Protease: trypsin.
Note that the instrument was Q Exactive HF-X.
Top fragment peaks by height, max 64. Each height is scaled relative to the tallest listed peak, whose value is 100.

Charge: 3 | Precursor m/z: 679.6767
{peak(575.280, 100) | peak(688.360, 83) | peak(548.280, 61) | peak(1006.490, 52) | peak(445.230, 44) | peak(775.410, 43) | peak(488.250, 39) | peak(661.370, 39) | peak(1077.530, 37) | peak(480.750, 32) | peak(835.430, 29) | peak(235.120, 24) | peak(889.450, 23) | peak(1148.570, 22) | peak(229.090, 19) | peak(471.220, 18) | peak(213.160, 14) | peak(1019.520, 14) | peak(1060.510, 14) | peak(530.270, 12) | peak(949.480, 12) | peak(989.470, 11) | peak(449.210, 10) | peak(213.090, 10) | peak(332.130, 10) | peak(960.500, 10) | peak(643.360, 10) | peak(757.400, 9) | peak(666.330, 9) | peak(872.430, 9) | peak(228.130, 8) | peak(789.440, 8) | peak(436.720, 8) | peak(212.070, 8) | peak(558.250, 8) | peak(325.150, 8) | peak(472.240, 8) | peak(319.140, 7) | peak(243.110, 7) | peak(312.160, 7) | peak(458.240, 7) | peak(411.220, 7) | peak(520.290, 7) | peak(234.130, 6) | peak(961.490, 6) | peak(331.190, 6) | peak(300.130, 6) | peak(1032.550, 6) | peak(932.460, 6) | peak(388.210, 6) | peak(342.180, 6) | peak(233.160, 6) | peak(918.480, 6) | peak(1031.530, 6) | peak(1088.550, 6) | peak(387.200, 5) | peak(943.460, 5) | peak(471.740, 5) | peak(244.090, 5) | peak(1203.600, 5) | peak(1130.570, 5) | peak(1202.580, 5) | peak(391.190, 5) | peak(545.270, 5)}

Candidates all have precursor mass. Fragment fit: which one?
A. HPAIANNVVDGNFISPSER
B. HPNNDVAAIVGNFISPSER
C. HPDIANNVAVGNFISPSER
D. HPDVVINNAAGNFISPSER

HPDVVINNAAGNFISPSER, labeled D.

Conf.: firm
Peak annotations:
213.16  VI internal
235.12  b2
243.11  AGN internal
300.13  NNA internal
319.14  GNF internal
331.19  b6++
332.13  b3-H2O
342.18  INN internal
388.21  b7++
391.19  y3
436.72  b8-NH3++
445.23  b8++
449.21  b4
471.22  y4-NH3
471.74  b9-H2O++
472.24  b9-NH3++
480.75  b9++
488.25  y4
520.29  a5
530.27  b5-H2O
548.28  b5
558.25  y5-NH3
575.28  y5
643.36  b6-H2O
661.37  b6
666.33  b13-H2O++
688.36  y6
757.40  b7-H2O
775.41  b7
835.43  y7
872.43  b8-NH3
889.45  b8
932.46  y8-NH3
943.46  b9-NH3
949.48  y8
960.50  b9
989.47  y9-NH3
1006.49  y9
1031.53  b10
1060.51  y10-NH3
1077.53  y10
1088.55  b11
1130.57  y11-H2O
1148.57  y11
1202.58  b12